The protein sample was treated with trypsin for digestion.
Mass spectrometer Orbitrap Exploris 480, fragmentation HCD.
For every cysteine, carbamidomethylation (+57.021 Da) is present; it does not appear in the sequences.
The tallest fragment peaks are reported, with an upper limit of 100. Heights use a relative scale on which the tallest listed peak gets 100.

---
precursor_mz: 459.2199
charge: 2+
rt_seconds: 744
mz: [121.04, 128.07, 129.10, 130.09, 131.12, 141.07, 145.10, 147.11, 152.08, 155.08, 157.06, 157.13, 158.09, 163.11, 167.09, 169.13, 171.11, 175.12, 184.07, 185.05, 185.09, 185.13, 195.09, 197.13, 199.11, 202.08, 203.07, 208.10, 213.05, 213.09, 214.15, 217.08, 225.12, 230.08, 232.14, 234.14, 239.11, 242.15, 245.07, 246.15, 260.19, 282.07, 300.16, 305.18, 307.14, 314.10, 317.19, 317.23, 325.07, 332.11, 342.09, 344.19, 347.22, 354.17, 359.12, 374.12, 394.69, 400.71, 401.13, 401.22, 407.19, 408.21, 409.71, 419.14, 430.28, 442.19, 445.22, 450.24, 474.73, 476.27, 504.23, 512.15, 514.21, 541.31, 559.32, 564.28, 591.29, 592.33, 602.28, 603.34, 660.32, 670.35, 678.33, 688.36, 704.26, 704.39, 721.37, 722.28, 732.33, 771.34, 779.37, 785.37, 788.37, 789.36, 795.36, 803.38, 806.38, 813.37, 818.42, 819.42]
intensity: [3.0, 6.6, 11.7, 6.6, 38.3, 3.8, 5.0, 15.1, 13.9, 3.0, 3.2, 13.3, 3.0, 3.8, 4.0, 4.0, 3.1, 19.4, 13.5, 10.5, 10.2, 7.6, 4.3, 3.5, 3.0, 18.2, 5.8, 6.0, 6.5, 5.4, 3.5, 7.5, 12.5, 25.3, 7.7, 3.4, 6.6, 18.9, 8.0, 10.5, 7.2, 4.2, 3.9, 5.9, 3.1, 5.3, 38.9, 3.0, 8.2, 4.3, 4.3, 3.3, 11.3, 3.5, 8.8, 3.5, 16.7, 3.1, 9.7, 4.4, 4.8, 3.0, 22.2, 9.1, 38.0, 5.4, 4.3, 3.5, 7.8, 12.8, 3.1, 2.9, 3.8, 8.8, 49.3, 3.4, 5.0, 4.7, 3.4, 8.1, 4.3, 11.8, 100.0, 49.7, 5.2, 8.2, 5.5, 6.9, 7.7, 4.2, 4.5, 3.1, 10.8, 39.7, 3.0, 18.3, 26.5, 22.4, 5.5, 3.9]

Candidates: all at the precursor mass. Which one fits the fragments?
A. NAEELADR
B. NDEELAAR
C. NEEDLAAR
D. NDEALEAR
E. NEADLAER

The answer is B. Per candidate, the matched b and y ions number 2 for A, 9 for B, 5 for C, 7 for D and 2 for E.

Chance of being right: 99%
Ions assigned: 158.09 y1-NH3, 175.12 y1, 202.08 a2, 213.05 b2-NH3, 230.08 b2, 246.15 y2, 300.16 y3-NH3, 317.19 y3, 342.09 b3-NH3, 359.12 b3, 374.12 DEE internal, 430.28 y4, 541.31 y5-H2O, 559.32 y5, 670.35 y6-H2O, 688.36 y6, 785.37 y7-H2O, 803.38 y7